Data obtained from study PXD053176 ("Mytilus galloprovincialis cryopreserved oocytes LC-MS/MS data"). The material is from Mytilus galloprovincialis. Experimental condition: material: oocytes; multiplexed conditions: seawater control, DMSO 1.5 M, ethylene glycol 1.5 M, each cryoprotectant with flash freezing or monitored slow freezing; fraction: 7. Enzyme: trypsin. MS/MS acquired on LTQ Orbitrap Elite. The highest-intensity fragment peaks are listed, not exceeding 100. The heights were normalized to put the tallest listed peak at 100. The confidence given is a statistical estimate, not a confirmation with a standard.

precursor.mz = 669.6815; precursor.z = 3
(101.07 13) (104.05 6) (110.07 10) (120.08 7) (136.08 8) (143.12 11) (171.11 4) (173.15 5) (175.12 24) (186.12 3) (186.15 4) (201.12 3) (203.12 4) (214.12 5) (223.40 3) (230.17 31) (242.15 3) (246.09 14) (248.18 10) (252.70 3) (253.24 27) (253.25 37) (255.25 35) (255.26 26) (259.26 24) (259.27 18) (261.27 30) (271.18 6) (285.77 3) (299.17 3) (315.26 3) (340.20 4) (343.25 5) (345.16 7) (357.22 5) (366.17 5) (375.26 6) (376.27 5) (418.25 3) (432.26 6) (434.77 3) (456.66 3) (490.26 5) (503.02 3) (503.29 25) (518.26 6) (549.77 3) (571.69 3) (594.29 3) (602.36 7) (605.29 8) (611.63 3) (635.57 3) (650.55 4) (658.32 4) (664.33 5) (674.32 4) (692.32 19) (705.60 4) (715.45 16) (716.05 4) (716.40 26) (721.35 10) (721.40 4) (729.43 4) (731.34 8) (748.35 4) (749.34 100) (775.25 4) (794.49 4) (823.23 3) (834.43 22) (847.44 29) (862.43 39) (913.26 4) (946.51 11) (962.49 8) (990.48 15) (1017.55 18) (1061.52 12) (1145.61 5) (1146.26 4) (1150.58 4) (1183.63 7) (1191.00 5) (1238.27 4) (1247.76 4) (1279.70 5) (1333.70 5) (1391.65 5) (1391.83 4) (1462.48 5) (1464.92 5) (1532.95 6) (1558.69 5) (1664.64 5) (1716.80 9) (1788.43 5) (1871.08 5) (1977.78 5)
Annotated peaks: y1+ (175.12), y4+ (432.26), y5+ (503.29), y6+ (602.36), y7+ (716.40), y8+ (847.44), y9+ (946.51), y10+ (1017.55), y11+ (1145.61), b2+ (518.26), b3+ (605.29), b4+ (692.32), b5+ (749.34), b6+ (862.43), b7+ (990.48), b8+ (1061.52), y2-NH3+ (271.18), y3-H2O+ (357.22), b4-H2O+ (674.32), b5-H2O+ (731.34), a2+ (490.26), a4+ (664.33), a5+ (721.35), a6+ (834.43), a7+ (962.49), internal-GLQ (299.17), internal-VMN (345.16), Imm-Q (101.07), Imm-M (104.05), intact tag (230.17)
Hits:
* [TMT6plex]-QC[Carbamidomethyl]SSGLQAVMNVAGSIR, probability 99%
PTMs: a TMT 6/10/11-plex tag on the N-terminus and carbamidomethylation on C2; Error: -0.7 ppm; Matched intensity: 49%; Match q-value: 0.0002; Order not shown by the fragments: Q1-C2, G14-I16